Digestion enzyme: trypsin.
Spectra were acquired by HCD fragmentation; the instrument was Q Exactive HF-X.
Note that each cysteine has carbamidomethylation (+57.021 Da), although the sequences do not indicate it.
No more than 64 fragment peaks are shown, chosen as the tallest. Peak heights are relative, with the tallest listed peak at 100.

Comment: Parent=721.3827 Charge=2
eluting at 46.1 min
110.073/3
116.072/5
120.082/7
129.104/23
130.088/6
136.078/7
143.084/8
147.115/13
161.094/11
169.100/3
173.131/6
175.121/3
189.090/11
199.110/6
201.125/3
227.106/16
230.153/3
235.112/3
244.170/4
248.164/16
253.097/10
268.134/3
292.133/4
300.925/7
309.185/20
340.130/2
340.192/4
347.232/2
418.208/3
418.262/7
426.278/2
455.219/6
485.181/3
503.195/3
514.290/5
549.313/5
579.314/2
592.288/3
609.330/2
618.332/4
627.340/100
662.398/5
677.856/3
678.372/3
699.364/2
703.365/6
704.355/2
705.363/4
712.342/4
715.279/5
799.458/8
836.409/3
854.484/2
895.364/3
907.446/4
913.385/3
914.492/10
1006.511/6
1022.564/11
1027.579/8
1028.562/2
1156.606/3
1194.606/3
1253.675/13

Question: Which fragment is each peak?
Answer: 110.073 immonium H, 129.104 y1-H2O, 130.088 y1-NH3, 147.115 y1, 161.094 a2, 173.131 internal VT-CO, 189.090 b2, 199.110 internal TP, 201.125 internal VT, 227.106 internal PE, 230.153 y2-H2O, 248.164 y2, 253.097 internal DH, 268.134 b3-H2O, 340.192 internal PEL, 347.232 y3, 455.219 internal PELD, 514.290 y9^2, 549.313 y5, 618.332 y11-H2O^2, 627.340 y11^2, 662.398 y6, 677.856 y12^2, 705.363 internal PELDHL, 799.458 y7, 914.492 y8, 1027.579 y9, 1156.606 y10, 1194.606 b11, 1253.675 y11

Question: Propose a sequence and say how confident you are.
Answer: STPELDHLMAVTK (high, 99%)